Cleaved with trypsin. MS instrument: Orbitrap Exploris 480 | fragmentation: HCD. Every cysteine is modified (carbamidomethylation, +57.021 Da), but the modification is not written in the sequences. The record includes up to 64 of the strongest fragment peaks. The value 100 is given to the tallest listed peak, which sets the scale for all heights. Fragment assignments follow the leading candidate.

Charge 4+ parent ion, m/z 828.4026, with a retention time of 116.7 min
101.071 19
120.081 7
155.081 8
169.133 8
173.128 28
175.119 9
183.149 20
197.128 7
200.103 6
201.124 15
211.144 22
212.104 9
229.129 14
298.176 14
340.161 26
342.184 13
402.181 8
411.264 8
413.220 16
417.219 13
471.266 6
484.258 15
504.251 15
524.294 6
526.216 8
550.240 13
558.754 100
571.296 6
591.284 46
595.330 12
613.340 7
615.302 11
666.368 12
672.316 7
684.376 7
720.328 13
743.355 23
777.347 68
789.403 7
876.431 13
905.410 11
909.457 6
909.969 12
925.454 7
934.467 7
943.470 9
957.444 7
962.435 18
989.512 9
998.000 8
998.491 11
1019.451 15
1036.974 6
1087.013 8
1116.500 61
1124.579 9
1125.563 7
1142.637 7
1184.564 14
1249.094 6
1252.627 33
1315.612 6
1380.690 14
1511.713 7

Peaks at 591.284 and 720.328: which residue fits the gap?
Here the gap is 129.044, a match for glutamate (E) with its residue mass of 129.043.

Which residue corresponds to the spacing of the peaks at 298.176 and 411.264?
Gap 113.088: leucine or isoleucine (L/I), residue mass 113.084.

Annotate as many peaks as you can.
175.119: y1; 417.219: y4; 504.251: y5; 591.284: y6; 720.328: y7; 777.347: y8; 905.410: y9; 962.435: y10; 1019.451: y11; 1116.500: y12; 558.754: y12++; 1315.612: y14; 1036.974: y21++; 1184.564: y24++; 201.124: b2; 298.176: b3; 411.264: b4; 613.340: b6; 684.376: b7; 943.470: b10; 998.491: b20++; 550.240: y12-NH3++; 524.294: b5-H2O; 595.330: b6-H2O; 666.368: b7-H2O; 925.454: b10-H2O; 989.512: b20-H2O++; 173.128: a2; 155.081: internal PG; 169.133: internal PV-CO; 183.149: internal LP-CO; 197.128: internal PV; 200.103: internal AQ; 211.144: internal LP; 212.104: internal PGG; 340.161: internal QPGG; 342.184: internal PIM; 413.220: internal PIMA; 484.258: internal PIMAA; 615.302: internal PIMAAM; 101.071: immonium Q; 120.081: immonium F

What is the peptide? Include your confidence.
SLPIMAAMGAPVVFDATHSVAQPGGQGESSGGQR
P(correct): 99%

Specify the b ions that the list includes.
b2, b3, b4, b6, b7, b10 and b20.

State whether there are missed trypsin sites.
None were missed.

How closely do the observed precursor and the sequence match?
Against the calculated m/z of 828.4040, the error is -1.7 ppm.

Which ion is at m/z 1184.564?
m/z: 1184.564 | Ion: y24++ | Description: the last 24 residues (PVVFDATHSVAQPGGQGESSGGQR), charge 2+